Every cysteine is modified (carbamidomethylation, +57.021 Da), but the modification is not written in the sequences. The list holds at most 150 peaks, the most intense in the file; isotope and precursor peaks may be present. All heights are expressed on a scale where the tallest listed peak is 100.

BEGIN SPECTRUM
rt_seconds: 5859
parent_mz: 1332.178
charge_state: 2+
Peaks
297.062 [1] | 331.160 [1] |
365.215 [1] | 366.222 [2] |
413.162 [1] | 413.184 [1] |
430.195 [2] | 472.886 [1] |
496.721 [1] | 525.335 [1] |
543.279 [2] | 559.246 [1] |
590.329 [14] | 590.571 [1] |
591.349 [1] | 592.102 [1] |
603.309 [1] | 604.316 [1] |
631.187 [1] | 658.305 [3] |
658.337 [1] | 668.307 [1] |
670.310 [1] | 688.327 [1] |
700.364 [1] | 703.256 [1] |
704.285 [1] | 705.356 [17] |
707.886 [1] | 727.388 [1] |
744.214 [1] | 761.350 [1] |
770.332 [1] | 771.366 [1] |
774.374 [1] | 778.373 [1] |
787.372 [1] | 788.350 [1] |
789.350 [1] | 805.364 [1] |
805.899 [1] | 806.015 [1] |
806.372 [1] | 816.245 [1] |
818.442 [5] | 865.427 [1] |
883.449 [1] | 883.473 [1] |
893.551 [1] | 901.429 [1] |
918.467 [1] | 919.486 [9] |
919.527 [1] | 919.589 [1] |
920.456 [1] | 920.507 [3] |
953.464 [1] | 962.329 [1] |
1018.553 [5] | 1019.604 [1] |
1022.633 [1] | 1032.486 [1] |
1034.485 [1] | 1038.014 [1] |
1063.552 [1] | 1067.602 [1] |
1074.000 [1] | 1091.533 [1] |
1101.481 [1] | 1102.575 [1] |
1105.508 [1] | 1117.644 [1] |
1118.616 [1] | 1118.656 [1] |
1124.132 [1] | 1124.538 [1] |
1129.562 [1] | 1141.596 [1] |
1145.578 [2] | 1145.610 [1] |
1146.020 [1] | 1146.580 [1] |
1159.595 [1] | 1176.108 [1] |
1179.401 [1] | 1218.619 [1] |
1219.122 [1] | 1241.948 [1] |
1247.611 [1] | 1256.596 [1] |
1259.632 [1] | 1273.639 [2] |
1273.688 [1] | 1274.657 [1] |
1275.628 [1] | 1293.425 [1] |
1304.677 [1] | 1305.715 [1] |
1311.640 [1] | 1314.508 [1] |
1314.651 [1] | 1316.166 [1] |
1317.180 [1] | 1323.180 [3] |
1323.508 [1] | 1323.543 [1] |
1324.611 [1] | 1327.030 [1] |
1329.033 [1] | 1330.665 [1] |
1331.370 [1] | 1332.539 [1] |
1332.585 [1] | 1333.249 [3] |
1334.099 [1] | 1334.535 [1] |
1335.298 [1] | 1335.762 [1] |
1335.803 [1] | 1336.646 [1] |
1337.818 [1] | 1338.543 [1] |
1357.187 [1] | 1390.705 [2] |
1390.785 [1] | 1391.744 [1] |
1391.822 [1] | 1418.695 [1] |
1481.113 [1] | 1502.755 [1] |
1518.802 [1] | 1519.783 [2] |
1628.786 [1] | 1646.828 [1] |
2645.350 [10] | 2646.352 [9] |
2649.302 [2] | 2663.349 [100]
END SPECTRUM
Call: DLSNLDFLNLQSGEVVTLDPQAFK
Probability correct: 99%
Runners-up: none in contention
PTMs: none
Theoretical neutral mass: 2662.3490 Da
Share of listed intensity explained: 67%
Backbone bonds with an ion: 15 of 23
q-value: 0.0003
Protein match: Insulin like growth factor binding protein acid labile subunit (igfals, A0A8C9WZS8)
Location: 90-113
Fragment assignments: y3 (365.215), b4-NH3 (413.162), b4 (430.195), b5 (543.279), y5 (590.329), b6 (658.305), y6-NH3 (688.327), y6 (705.356), b7-H2O (787.372), b7-NH3 (788.350), b7 (805.364), b7 isotope (806.372), y7 (818.442), b8-NH3 (901.429), b8 (918.467), y8 (919.486), y9 (1018.553), b9 (1032.486), y10 (1117.644), y10 isotope (1118.656), b10 (1145.578), b10 isotope (1146.580), b11-NH3 (1256.596), b11 (1273.639), prec-H2O²⁺ (1323.180), y13 (1390.705), y14 (1518.802), b15-NH3 (1628.786), prec (2663.349)

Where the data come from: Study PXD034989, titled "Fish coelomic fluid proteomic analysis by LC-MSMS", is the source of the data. The protein sample was treated with trypsin for digestion. Measured on timsTOF Pro.